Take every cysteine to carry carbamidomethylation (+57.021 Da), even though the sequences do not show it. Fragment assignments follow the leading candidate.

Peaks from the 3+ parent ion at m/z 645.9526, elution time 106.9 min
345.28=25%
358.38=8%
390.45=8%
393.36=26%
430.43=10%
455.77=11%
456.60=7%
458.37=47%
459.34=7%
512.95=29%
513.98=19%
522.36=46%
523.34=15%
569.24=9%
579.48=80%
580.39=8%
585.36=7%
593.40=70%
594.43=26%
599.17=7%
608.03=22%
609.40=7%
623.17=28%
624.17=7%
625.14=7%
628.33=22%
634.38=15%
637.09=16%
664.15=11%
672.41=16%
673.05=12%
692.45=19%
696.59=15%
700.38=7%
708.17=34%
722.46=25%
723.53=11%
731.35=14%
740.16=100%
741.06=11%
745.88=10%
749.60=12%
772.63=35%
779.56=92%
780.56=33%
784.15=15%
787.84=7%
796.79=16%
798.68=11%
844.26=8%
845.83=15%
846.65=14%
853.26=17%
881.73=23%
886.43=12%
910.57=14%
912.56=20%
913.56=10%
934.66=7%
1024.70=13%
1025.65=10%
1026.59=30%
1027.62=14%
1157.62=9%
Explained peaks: b3 345.28 | y7^2+ 390.45 | y3 393.36 | y8^2+ 455.77 | b4 458.37 | b4 isotope 459.34 | y9^2+ 512.95 | y4 522.36 | y4 isotope 523.34 | b10^2+ 579.48 | y10-18^2+ 585.36 | y5 593.40 | b11^2+ 608.03 | y11^2+ 623.17 | b12^2+ 672.41 | b6 692.45 | y12^2+ 696.59 | b13^2+ 708.17 | y6 722.46 | y6 isotope 723.53 | y13^2+ 740.16 | b14^2+ 772.63 | y7 779.56 | y7 isotope 780.56 | y14^2+ 796.79 | y15^2+ 853.26 | b16^2+ 881.73 | y8 910.57 | b8 912.56 | b8 isotope 913.56 | y9 1024.70 | y9 isotope 1025.65 | b9 1026.59 | b9 isotope 1027.62 | b10 1157.62
Best candidate: ACLISM(+15.99)GYNMGEAEFAR
Confidence in the match: high, 99%
PTMs: oxidation on M6; Elemental formula: C81H126N22O27S3; Calculated mass: 1934.8325 Da; Mass error: +1.8 ppm; Order not shown by the fragments: A1-C2, G7-Y8, F15-A16

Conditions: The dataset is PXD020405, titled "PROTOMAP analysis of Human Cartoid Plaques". Sample species: Homo sapiens. The sample: material: carotid atherosclerotic plaque tissue; clinical group: carotid atherosclerosis; method: SDS-PAGE in-gel tryptic digest, label-free LC-MS/MS; fraction: gel band 5. The enzyme used for digestion was trypsin. Fragmentation | CID. Fragments were measured at unit resolution, so match them within 0.5 m/z.